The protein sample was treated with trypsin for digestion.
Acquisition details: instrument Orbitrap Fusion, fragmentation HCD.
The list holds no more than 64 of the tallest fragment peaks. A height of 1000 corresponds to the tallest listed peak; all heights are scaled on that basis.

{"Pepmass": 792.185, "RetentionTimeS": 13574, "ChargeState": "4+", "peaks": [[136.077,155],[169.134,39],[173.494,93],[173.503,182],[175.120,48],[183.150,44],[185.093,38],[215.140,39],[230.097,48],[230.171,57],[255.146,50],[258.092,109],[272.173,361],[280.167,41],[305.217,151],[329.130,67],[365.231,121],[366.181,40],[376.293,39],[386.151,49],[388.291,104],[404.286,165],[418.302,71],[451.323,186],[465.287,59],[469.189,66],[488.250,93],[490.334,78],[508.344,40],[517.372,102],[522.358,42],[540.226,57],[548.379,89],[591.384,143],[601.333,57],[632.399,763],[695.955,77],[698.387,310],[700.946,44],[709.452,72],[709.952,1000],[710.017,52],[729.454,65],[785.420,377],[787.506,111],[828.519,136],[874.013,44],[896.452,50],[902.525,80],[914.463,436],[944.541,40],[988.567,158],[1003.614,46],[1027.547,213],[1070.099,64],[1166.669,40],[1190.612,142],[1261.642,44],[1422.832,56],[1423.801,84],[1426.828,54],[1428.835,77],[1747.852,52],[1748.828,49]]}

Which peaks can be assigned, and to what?
175.120 y1; 272.173 y2; 488.250 y4; 601.333 y5; 698.387 y6; 785.420 y7; 914.463 y8; 1027.547 y9; 1190.612 y10; 1261.642 y11; 1747.852 y16; 404.286 b1; 517.372 b2; 632.399 b3; 729.454 b4; 828.519 b5; 709.952 b8++; 874.013 b11++; 902.525 b12++; 988.567 b14++; 1070.099 b15++; 255.146 y2-NH3; 896.452 y8-H2O; 700.946 b8-H2O++; 944.541 b13-NH3++; 376.293 a1; 185.093 int. SP; 230.097 int. PC[Carbamidomethyl]-CO; 258.092 int. PC[Carbamidomethyl]; 329.130 int. PC[Carbamidomethyl]A; 386.151 int. PC[Carbamidomethyl]AG; 490.334 int. GK[TMTpro]; 591.384 int. TGK[TMTpro]; 787.506 int. PVTGK[TMTpro]; 136.077 imm Y; 305.217 tag ion

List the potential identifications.
[TMTpro]-VIDPVTGK[TMTpro]PC[Carbamidomethyl]AGTAYLESPLSEPR
Posterior probability: 0.99

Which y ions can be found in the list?
y1, y2, y4, y5, y6, y7, y8, y9, y10, y11 and y16.

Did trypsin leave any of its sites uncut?
None.

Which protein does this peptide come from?
Small ribosomal subunit protein uS17m (Mrps17, Q9CQE3), residues 91 to 114.

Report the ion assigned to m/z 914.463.
Peak m/z 914.463 -> y8: the last 8 residues (ESPLSEPR), charge 1+.